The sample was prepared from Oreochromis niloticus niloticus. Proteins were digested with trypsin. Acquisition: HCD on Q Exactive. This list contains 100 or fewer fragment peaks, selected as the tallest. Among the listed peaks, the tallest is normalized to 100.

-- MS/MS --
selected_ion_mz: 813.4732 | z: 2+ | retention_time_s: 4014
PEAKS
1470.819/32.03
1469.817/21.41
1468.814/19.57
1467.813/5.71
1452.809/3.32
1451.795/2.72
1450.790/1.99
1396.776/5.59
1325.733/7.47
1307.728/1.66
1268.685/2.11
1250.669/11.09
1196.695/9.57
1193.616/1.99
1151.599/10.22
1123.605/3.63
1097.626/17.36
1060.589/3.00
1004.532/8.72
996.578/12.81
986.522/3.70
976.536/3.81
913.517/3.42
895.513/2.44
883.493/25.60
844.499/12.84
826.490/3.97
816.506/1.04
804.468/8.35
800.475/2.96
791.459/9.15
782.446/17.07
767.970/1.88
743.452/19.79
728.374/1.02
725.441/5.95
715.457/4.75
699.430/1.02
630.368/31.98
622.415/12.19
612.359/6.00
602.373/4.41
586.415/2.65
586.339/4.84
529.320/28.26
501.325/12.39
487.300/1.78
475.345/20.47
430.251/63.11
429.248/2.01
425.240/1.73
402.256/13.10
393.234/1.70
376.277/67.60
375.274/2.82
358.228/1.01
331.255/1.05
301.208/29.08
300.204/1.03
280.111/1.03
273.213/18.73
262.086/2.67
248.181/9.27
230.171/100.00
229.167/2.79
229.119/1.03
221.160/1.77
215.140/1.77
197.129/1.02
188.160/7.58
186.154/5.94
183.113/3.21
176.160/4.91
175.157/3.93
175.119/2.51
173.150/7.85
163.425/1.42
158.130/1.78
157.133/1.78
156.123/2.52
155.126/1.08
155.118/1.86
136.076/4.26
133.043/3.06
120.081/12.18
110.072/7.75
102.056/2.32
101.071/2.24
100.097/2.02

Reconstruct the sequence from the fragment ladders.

The 2+ precursor ion, m/z 813.4732, has neutral mass 1624.932 Da.

y ions in order from the C-terminus, measured from water plus a proton (19.018):
y1 376.277: +357.259 = K(+229.16)
y2 475.345: +99.068 = V
y3 622.415: +147.070 = F
y4 782.446: +160.031 = C(+57.02)
y5 883.493: +101.047 = T
y6 996.578: +113.085 = L/I
y7 1097.626: +101.048 = T
y8 1196.695: +99.069 = V
y9 1325.733: +129.038 = E
What remains between the final y ion and the whole peptide (MH+)? 300.21 = A with the terminal +229.16

b series, read from the N-terminus, beginning at a proton (1.007):
b1 301.208: +300.201 = A with the terminal +229.16
b2 430.251: +129.043 = E
b3 529.320: +99.069 = V
b4 630.368: +101.048 = T
b5 743.452: +113.084 = L/I
b6 844.499: +101.047 = T
b7 1004.532: +160.033 = C(+57.02)
b8 1151.599: +147.067 = F
b9 1250.669: +99.070 = V
The gap from the last b ion to the whole peptide (MH+, less water) is 357.26, which corresponds to K(+229.16)

The matched peptide is (+229.16)-AEVTLTC(+57.02)FVK(+229.16), calculated mass 1624.926 Da. Caveat: nothing in these steps tells L from I.

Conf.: near certain, 99%
Annotation: 102.056 immonium E | 120.081 immonium F | 133.043 immonium C(cam) | 197.129 int TL-18 | 215.140 int TL | 229.119 int EV | 230.171 intact tag | 262.086 int TC(+57.02) | 273.213 a1 | 301.208 b1 | 376.277 y1 | 402.256 a2 | 430.251 b2 | 475.345 y2 | 501.325 a3 | 529.320 b3 | 602.373 a4 | 612.359 b4-18 | 622.415 y3 | 630.368 b4 | 715.457 a5 | 725.441 b5-18 | 743.452 b5 | 782.446 y4 | 804.468 precursor-18(2+) | 816.506 a6 | 826.490 b6-18 | 844.499 b6 | 883.493 y5 | 976.536 a7 | 986.522 b7-18 | 996.578 y6 | 1004.532 b7 | 1097.626 y7 | 1123.605 a8 | 1151.599 b8 | 1196.695 y8 | 1250.669 b9 | 1307.728 y9-18 | 1325.733 y9